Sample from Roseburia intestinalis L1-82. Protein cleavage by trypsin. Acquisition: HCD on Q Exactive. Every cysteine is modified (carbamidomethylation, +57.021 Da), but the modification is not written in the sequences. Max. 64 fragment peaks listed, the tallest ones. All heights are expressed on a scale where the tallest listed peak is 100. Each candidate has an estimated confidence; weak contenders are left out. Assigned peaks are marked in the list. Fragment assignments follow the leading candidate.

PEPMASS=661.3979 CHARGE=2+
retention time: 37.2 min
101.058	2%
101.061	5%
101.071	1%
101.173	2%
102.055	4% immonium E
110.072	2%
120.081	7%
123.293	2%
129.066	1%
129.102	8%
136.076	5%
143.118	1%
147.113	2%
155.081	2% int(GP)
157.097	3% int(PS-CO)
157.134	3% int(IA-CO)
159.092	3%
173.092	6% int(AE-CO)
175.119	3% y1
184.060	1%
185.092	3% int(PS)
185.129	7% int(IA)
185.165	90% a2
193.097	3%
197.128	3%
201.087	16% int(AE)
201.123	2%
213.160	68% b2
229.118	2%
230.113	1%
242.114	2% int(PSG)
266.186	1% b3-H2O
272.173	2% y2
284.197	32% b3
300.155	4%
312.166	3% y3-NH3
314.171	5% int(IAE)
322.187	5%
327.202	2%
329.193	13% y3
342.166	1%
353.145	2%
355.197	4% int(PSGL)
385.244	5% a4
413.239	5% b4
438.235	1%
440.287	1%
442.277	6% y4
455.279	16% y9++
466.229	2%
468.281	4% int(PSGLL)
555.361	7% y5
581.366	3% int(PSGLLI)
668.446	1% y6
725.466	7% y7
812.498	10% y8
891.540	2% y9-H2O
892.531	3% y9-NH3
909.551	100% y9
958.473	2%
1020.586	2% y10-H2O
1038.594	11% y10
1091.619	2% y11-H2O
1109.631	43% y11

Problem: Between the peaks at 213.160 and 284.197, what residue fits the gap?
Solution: Peak-to-peak difference 71.037; matches alanine (A), residue mass 71.037.

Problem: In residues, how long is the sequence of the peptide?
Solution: Number of residues: 13.

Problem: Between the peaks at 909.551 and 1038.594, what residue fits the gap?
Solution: It works out to 129.043, which fits glutamate (E) (residue mass 129.043).

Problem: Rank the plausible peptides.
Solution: VIAEPSGLLIGPR 99%